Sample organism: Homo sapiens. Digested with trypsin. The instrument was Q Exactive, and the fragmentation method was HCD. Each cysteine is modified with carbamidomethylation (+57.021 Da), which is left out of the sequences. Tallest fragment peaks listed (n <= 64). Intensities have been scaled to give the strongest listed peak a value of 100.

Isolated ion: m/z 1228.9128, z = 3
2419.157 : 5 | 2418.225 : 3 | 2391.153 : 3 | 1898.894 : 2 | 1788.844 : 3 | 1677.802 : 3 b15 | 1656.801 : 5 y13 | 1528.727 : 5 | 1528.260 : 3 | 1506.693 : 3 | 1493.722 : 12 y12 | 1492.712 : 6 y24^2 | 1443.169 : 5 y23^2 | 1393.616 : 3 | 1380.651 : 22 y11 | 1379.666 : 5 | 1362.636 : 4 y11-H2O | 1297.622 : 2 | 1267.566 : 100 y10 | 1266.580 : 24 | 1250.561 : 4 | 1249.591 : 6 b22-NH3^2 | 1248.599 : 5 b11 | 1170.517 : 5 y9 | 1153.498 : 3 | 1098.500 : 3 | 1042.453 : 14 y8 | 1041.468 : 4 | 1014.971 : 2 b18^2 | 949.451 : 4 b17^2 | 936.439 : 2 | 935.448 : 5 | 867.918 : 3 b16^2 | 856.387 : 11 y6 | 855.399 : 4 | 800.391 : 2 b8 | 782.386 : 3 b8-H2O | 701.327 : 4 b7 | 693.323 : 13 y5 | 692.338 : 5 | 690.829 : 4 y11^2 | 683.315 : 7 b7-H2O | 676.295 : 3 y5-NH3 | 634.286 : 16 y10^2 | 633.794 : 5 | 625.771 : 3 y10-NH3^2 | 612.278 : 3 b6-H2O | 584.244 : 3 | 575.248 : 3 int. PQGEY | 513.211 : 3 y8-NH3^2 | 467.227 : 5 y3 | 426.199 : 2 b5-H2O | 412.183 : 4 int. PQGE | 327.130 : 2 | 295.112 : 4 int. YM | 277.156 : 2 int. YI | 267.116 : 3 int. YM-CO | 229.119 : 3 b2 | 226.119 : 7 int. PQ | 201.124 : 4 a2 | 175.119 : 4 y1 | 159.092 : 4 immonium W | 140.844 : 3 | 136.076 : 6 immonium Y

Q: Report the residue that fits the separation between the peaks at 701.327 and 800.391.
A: The distance between the peaks is 99.064, which fits the residue mass of valine (V), 99.068.

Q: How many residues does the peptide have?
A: 31 residues long.

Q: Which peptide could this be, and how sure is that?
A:
* VEGGTWAVYERPNFAGYMYILPQGEYPEYQ[Deamidated]R [98%]

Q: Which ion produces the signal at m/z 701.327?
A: Ion b7 is the peak at m/z 701.327: the first 7 residues (VEGGTWA), charge 1+.

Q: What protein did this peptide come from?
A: Gamma-crystallin S (CRYGS, P22914), residues 42 to 72.

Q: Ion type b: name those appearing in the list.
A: b2, b7, b8, b11, b15, b16, b17 and b18.

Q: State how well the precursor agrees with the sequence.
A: A theoretical m/z of 1228.9083 puts the error at +3.6 ppm.